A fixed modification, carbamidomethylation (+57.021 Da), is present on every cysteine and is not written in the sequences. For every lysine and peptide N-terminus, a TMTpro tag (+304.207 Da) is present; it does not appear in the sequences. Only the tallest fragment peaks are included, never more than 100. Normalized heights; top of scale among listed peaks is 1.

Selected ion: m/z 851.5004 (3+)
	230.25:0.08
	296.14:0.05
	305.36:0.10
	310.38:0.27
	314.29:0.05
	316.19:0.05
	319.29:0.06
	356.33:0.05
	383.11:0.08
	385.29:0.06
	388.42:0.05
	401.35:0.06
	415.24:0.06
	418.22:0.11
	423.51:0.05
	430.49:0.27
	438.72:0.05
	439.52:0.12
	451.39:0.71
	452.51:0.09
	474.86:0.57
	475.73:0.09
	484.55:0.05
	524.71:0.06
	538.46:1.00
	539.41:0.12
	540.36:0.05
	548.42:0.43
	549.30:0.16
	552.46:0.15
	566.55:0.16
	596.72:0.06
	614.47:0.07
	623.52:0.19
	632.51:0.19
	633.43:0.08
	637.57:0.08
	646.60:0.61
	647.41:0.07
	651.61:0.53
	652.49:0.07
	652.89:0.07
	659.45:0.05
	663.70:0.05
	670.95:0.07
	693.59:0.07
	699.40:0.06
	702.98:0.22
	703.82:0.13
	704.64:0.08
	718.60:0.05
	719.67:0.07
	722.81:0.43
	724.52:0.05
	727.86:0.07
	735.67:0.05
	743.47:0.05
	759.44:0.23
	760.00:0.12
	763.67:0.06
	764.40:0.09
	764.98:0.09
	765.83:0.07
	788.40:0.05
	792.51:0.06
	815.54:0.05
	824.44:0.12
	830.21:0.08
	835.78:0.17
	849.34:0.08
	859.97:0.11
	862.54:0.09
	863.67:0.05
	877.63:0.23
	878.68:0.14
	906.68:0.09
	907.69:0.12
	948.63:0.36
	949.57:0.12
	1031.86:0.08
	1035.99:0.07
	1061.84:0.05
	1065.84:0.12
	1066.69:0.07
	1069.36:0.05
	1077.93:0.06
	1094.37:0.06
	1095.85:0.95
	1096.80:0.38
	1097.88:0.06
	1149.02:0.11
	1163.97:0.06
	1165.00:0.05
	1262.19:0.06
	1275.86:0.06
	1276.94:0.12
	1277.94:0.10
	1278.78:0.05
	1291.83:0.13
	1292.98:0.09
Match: SSSPTIAM(+15.99)PVLLEALALSK [confident, 99%]
Formula: C102[13C]14H200N22[15N]4O34S
Monoisotopic mass: 2551.4792 Da
Error: +0.1 ppm
Cleavages seen: 14 of 18
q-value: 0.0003
From protein: Anaphase-promoting complex subunit 5 (Anapc5, Q8BTZ4)
Taxon: Mus musculus
Neutral mass: 2551.479 Da
Peaks accounted for: b6(2+) at 439.52, y1 or a2 at 451.39, y2 at 538.46, y2 isotope at 539.41, b3-H2O or b8(2+) at 548.42, b3 at 566.55, b10(2+) at 646.60, y3 at 651.61, y3 isotope at 652.49, b4 at 663.70, b11(2+) at 702.98, y4 at 722.81, b12(2+) at 759.44, b5 at 764.40, b13(2+) at 824.44, y5 at 835.78, b14(2+) at 859.97, b6 at 877.63, b6 isotope at 878.68, y6 at 906.68, b7 at 948.63, b7 isotope at 949.57, b8 at 1095.85, b8 isotope at 1096.80, y8 at 1149.02, b10 at 1291.83, b10 isotope at 1292.98

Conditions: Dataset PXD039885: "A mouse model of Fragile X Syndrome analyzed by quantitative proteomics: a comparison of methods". In terms of species, the sample is from Mus musculus. Recorded for this sample: material: cerebellum; tmt mix: wild type and Fmr1 knockout. Proteolysis was carried out with trypsin. Acquisition: HCD on Orbitrap Eclipse. Fragment m/z values are accurate only to about 0.5.